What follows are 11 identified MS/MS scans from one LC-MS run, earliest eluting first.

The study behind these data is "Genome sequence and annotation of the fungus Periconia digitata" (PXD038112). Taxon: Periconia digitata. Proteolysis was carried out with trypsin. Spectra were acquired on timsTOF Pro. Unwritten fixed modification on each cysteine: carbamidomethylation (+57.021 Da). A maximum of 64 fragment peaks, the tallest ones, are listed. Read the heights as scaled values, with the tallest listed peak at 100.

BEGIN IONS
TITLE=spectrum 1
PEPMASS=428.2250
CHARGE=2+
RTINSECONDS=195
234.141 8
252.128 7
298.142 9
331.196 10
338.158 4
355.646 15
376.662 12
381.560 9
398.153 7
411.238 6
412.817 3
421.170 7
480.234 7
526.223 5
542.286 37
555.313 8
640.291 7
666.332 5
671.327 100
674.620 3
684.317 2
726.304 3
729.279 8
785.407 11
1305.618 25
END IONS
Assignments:
234.141 y2
331.196 y3
542.286 y5
671.327 y6
Call: AIENPPSK (90%)
Theoretical neutral mass: 854.4498 Da; Explained intensity: 48%; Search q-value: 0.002

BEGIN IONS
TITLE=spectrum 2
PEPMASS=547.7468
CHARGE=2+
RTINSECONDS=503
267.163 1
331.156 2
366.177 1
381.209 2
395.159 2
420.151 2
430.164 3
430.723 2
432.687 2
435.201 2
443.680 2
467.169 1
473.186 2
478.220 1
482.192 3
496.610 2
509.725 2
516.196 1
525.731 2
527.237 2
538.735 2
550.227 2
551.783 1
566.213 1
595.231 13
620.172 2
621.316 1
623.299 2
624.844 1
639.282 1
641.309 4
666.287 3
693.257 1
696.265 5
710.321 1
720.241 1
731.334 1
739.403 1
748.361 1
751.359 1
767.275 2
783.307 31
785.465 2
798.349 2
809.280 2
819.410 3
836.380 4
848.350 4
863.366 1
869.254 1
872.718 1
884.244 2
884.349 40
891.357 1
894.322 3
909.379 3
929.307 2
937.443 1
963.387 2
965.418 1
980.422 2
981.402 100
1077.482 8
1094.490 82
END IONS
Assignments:
381.209 b4-H2O
420.151 internal-STCA
435.201 y4
482.192 y9-H2O++
538.735 p-H2O++
595.231 y5
696.265 y6
731.334 b7
783.307 y7
863.366 a8
884.349 y8
891.357 b8
963.387 y9-H2O
981.402 y9
1094.490 p
Call: LPTSTCACGK (99%)
Theoretical neutral mass: 1093.4896 Da; Explained intensity: 75%; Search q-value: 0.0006

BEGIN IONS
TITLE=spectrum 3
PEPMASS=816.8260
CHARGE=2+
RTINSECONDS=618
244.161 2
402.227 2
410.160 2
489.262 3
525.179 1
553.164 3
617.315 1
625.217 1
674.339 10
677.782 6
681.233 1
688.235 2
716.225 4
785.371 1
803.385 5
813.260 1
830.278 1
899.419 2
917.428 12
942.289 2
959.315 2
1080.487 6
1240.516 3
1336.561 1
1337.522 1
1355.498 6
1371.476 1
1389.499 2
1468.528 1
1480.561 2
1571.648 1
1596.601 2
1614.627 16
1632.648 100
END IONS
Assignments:
244.161 y2
402.227 y4
489.262 y5
553.164 b4
617.315 y6
674.339 y7
677.782 y12++
688.235 a5
716.225 b5
785.371 y8-H2O
803.385 y8
813.260 b6-NH3
830.278 b6
899.419 y9-H2O
917.428 y9
942.289 b7-NH3
959.315 b7
1080.487 y10
1240.516 y11
1336.561 y12-H2O
1337.522 y12-NH3
1371.476 b12-H2O
1389.499 b12
1468.528 b13-H2O
1632.648 p
Call: YDNCYNEGQSGTPK (99%)
Theoretical neutral mass: 1631.6522 Da; Explained intensity: 84%; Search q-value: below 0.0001

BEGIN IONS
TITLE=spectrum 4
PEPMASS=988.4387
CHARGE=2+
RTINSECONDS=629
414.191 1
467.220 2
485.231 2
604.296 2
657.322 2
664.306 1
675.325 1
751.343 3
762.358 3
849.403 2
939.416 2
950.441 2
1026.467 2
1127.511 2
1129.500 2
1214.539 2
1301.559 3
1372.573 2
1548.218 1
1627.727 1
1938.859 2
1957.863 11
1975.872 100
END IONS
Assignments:
414.191 b5-H2O
485.231 b6-H2O
604.296 b7
657.322 b8-H2O
664.306 y6
675.325 b8
751.343 y7
762.358 b9
849.403 b10
939.416 y9
950.441 b11
1026.467 y10
1127.511 y11
1214.539 y12
1301.559 y13
1627.727 y17-H2O
Call: TGTATATASSTSTSSSSSPMR (90%)
Theoretical neutral mass: 1974.8800 Da; Explained intensity: 19%; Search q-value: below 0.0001

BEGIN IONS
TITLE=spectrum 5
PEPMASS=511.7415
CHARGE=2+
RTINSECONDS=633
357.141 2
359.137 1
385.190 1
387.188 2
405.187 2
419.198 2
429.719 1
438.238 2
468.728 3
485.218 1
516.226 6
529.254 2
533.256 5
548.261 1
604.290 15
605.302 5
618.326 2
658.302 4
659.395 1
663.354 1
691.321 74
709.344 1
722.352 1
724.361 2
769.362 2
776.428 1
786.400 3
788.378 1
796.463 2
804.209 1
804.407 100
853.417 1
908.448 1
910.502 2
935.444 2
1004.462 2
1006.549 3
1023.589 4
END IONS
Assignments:
387.188 y3-H2O
419.198 b4
516.226 y4-NH3
533.256 y4
604.290 y5
691.321 y6
786.400 y7-H2O
804.407 y7
935.444 y8
Call: SMLSAQEEK (99%)
Theoretical neutral mass: 1021.4750 Da; Explained intensity: 80%; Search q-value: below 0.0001

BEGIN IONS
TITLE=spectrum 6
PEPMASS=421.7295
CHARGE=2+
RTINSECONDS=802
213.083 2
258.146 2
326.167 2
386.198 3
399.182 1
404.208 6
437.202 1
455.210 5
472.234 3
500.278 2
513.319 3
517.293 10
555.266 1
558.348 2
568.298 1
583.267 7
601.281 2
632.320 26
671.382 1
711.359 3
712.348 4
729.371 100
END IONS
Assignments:
213.083 internal-PD
258.146 y2-NH3
326.167 b3
386.198 y3-H2O
404.208 y3
455.210 internal-PDIE
517.293 y4
568.298 b5
583.267 internal-PDIEQ
632.320 y5
711.359 y6-H2O
712.348 y6-NH3
729.371 y6
Call: IPDIEQK (99%)
Theoretical neutral mass: 841.4545 Da; Explained intensity: 91%; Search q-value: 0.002

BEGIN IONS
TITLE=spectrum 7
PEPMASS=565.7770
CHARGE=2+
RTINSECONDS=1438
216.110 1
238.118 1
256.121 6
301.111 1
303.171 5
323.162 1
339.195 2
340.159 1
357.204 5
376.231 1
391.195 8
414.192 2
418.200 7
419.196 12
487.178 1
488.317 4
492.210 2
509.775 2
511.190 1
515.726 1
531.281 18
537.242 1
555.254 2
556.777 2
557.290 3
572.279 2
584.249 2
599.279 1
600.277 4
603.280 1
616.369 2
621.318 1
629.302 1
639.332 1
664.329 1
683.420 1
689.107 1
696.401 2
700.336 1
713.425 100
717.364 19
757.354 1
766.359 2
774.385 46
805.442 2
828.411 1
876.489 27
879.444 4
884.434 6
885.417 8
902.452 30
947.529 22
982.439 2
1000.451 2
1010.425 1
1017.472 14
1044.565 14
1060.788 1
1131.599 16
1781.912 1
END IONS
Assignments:
301.111 internal-DQG
303.171 y2
414.192 b4
418.200 y3
531.281 y4
556.777 p-H2O++
572.279 a5
600.277 b5
700.336 y5-NH3
717.364 y5
757.354 y6-NH3
774.385 y6
884.434 y7-H2O
885.417 y7-NH3
902.452 y7
1000.451 y8-NH3
1017.472 y8
Call: LDQGWLDQR (99%)
Theoretical neutral mass: 1129.5516 Da; Explained intensity: 39%; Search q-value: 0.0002
Looks chimeric with: SPAYPQILSR, charge 2, m/z 566.31; its peaks: y4 488.317, y6 713.425, y7 876.489, y8 947.529

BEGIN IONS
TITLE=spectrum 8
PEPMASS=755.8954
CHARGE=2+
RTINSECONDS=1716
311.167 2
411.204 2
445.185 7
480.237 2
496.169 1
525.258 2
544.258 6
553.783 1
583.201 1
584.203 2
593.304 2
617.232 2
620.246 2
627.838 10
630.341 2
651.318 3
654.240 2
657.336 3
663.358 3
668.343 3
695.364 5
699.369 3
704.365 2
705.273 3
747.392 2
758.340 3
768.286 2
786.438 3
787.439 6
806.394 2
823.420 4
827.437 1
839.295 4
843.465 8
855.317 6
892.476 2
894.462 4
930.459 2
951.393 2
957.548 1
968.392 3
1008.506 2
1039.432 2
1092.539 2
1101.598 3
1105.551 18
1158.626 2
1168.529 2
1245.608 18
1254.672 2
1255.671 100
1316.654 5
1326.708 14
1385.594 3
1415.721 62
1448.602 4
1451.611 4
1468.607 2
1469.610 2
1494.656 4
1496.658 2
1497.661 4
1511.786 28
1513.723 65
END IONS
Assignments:
627.838 y14++
663.358 y15++
668.343 b8
747.392 p-NH3++
786.438 y8
843.465 y9
1092.539 b13-NH3
1254.672 y14
Call: NAAPGGSLGPSSLLGGR (90%)
Theoretical neutral mass: 1509.7900 Da; Explained intensity: 7%; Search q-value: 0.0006

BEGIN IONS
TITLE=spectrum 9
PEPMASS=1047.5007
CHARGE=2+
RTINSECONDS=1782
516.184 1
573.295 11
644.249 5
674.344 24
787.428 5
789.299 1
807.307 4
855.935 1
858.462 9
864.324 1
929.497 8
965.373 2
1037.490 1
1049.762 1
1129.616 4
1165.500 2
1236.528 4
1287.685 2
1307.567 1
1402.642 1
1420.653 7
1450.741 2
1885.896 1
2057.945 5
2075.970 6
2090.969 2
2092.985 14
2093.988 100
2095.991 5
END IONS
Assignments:
516.184 b5
573.295 y5
644.249 b6
674.344 y6
787.428 y7
789.299 b7-H2O
807.307 b7
858.462 y8
864.324 b8
929.497 y9
965.373 b9
1129.616 y11
1165.500 b11
1236.528 b12
1287.685 y13
1307.567 b13
1402.642 b14-H2O
1420.653 b14
1450.741 y14
2093.988 p
Call: ADAEEQYGTSLAAITPATER (99%)
Theoretical neutral mass: 2092.9913 Da; Explained intensity: 84%; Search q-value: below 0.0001

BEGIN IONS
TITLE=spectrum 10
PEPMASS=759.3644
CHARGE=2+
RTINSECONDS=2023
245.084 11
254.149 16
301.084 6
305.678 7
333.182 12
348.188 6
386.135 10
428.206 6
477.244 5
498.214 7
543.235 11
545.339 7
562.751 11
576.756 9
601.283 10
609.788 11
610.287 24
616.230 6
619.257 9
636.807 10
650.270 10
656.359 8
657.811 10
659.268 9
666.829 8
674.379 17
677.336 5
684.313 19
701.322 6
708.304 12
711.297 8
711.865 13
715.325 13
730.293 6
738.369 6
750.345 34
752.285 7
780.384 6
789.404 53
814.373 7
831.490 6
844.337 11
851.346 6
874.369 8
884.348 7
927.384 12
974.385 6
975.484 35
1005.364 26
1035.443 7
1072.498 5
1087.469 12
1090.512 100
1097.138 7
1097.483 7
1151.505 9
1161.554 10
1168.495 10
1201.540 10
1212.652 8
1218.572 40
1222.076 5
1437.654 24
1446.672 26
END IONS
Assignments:
333.182 y3
428.206 b4
543.235 b5
545.339 y5
601.283 y10-NH3++
609.788 y10++
656.359 y6-H2O
657.811 y11-NH3++
674.379 y6
711.297 b6-H2O
715.325 y12-NH3++
750.345 p-H2O++
789.404 y7
844.337 b7
975.484 y8
1072.498 y9-H2O
1090.512 y9
1168.495 b10-NH3
1201.540 y10-NH3
1218.572 y10
1446.672 y12
Call: ADIQDWDELVASR (99%)
Theoretical neutral mass: 1516.7158 Da; Explained intensity: 51%; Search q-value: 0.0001

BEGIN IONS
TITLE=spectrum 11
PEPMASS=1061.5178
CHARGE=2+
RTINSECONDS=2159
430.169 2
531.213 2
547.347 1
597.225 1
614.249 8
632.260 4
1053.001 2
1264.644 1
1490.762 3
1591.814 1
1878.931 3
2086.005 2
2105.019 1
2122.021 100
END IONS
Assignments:
430.169 b3
531.213 b4
547.347 y5
614.249 b5-H2O
632.260 b5
1053.001 p-NH3++
1264.644 y11
1490.762 y13
1591.814 y14
1878.931 y16
2122.021 p
Call: NEWTTPEQDTPYLSSIIK (90%)
Theoretical neutral mass: 2121.0266 Da; Explained intensity: 96%; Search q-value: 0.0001